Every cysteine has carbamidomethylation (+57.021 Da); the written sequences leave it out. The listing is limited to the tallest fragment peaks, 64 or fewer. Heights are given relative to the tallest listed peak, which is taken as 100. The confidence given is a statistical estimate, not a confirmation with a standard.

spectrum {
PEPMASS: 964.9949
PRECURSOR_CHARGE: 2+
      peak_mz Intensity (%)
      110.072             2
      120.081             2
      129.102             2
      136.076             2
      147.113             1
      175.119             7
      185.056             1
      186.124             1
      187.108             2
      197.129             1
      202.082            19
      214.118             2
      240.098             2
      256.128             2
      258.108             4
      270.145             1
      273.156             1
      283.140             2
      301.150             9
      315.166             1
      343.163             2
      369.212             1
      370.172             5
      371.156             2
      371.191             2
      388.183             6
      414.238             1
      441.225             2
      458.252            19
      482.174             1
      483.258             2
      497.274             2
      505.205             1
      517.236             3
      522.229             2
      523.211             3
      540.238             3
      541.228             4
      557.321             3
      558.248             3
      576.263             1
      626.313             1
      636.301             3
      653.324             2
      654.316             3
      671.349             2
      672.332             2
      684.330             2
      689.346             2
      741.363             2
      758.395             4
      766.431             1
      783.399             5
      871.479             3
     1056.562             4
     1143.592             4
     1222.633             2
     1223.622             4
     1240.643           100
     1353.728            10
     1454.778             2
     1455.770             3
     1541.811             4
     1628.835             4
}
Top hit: SNVSSTLPSGQLSNVPWR, probability 99%
Molecular formula: C83H133N25O28
Monoisotopic mass: 1927.9752 Da
Mass error: +0.0 ppm
Backbone bonds with an ion: 13 of 17
From protein: AP-3 complex subunit mu-1 (LOC118262264, A0A2H1W3L6)
Position in protein: 149-166
Organism: Spodoptera frugiperda
Neutral mass: 1927.975 Da
Order not shown by the fragments: S1-N2, G10-Q11, S13-N14, P16-W17
Peak labels:
- y1, 175.119
- y3, 458.252
- y4, 557.321
- y6, 758.395
- y7, 871.479
- y9, 1056.562
- y10, 1143.592
- y11, 1240.643
- y12, 1353.728
- y13, 1454.778
- y14, 1541.811
- y15, 1628.835
- b2, 202.082
- b3, 301.150
- b4, 388.183
- b6, 576.263
- b7, 689.346
- y3-NH3, 441.225
- y6-NH3, 741.363
- y11-H2O, 1222.633
- y11-NH3, 1223.622
- b2-NH3, 185.056
- b3-H2O, 283.140
- b4-H2O, 370.172
- b4-NH3, 371.156
- b6-H2O, 558.248
- a3, 273.156
- NV-CO internal, 186.124
- VS internal, 187.108
- VP internal, 197.129
- NV internal, 214.118
- LSN internal, 315.166
- LSNV internal, 414.238
- PSGQL internal, 483.258
- y13 13C, 1455.770

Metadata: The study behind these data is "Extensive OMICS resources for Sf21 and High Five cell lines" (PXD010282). Organisms in this study: Spodoptera frugiperda and Trichoplusia ni. Experimental condition: strain: Sf21; material: cells; extract: tryptic peptides, high pH reversed-phase prefractionated; method: MaxQuant Andromeda peak list, HCD FTMS. Cleaved with trypsin. Where isotope peaks gave a fragment's charge, it was converted to its singly charged m/z.